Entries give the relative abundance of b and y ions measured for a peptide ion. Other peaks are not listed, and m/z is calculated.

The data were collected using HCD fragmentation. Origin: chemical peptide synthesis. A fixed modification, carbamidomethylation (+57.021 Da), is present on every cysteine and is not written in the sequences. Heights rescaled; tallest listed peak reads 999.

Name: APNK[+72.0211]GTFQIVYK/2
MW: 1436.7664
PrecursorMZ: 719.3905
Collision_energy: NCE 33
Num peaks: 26
147.113 625 y1
169.097 197 b2
283.140 123 b3
310.176 999 y2
394.701 34 b7²⁺
409.245 393 y3
458.730 87 b8²⁺
478.266 19 y8²⁺
483.256 216 b4
515.272 26 b9²⁺
522.329 194 y4
540.278 67 b5
578.324 35 y9²⁺
635.346 55 y10²⁺
641.325 96 b6
650.387 86 y5
683.872 604 y11²⁺
788.394 115 b7
797.456 185 y6
898.503 140 y7
916.452 311 b8
955.525 901 y8
1029.536 191 b9
1128.605 68 b10
1155.641 335 y9
1269.684 408 y10

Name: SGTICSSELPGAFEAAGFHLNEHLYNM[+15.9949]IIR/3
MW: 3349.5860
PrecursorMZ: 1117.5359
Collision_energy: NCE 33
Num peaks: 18
175.119 394 y1
246.108 650 b3
288.203 97 y2
359.193 151 b4
784.904 81 y12²⁺
825.429 192 y6
957.986 121 y16²⁺
1096.041 131 y18²⁺
1160.071 119 y20²⁺
1204.614 242 y9
1207.047 103 b23²⁺
1208.597 999 y21²⁺
1265.139 223 y22²⁺
1318.657 234 y10
1373.176 132 y24²⁺
1416.692 104 y25²⁺
1431.741 144 y11
1568.800 189 y12

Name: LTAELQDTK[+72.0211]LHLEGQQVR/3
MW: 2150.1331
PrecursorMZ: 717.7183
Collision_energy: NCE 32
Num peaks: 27
175.119 999 y1
215.139 860 b2
274.187 56 y2
286.176 22 b3
402.246 9 y3
415.219 313 b4
530.305 80 y4
540.301 19 y9²⁺
587.326 337 y5
593.322 59 b10²⁺
640.359 53 y10²⁺
690.883 46 y11²⁺
716.369 864 y6
748.397 453 y12²⁺
812.426 541 y13²⁺
829.453 156 y7
868.968 208 y14²⁺
875.455 50 b15²⁺
933.489 155 y15²⁺
966.512 449 y8
969.008 459 y16²⁺
1019.532 132 y17²⁺
1072.552 18 b9
1079.596 375 y9
1279.712 22 y10
1380.759 26 y11
1495.786 37 y12

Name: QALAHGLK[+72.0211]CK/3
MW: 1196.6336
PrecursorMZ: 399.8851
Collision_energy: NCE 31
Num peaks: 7
147.113 999 y1
200.103 125 b2
261.145 53 b5²⁺
346.198 33 b7²⁺
407.716 145 y6²⁺
578.305 37 b6
677.365 535 y5

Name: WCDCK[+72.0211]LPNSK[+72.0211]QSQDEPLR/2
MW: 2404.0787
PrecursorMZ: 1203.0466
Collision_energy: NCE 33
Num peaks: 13
175.119 133 y1
385.256 144 y3
514.298 187 y4
629.325 28 y5
757.384 19 y6
972.474 55 y8
1146.471 32 b8
1172.591 52 y9
1259.623 86 y10
1373.666 41 y11
1470.718 999 y12
1583.802 151 y13
1783.918 31 y14

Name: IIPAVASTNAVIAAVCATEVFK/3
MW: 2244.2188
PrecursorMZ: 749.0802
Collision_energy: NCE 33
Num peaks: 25
147.113 151 y1
197.128 36 y3²⁺
227.175 313 b2
294.181 305 y2
324.228 27 b3
393.250 195 y3
395.265 46 b4
427.707 95 y7²⁺
477.242 71 y8²⁺
494.334 59 b5
522.292 181 y4
565.371 38 b6
623.340 215 y5
694.377 342 y6
854.408 999 y7
938.531 120 b10
953.476 547 y8
1024.513 665 y9
1037.599 73 b11
1066.575 104 y21²⁺
1095.550 682 y10
1208.634 540 y11
1307.703 124 y12
1492.783 50 y14
1680.863 36 y16

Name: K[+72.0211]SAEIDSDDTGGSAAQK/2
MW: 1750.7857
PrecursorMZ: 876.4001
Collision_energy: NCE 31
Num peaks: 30
147.113 216 y1
275.171 193 y2
288.155 834 b2
346.208 229 y3
359.193 999 b3
417.246 210 y4
488.235 899 b4
504.278 96 y5
561.299 143 y6
596.254 7 b11²⁺
601.319 100 b5
618.321 260 y7
668.281 14 b13²⁺
703.799 15 b14²⁺
716.346 86 b6
719.368 390 y8
803.378 6 b7
834.395 843 y9
918.405 22 b8
949.422 278 y10
1033.432 19 b9
1036.454 490 y11
1134.480 56 b10
1151.481 913 y12
1264.565 499 y13
1335.555 32 b13
1393.608 221 y14
1406.592 4 b14
1464.645 275 y15
1551.677 140 y16

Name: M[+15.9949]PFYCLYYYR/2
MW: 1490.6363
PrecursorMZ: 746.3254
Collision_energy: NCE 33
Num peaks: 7
175.119 999 y1
245.095 328 b2
338.182 265 y2
392.164 328 b3
501.246 427 y3
664.309 918 y4
777.393 805 y5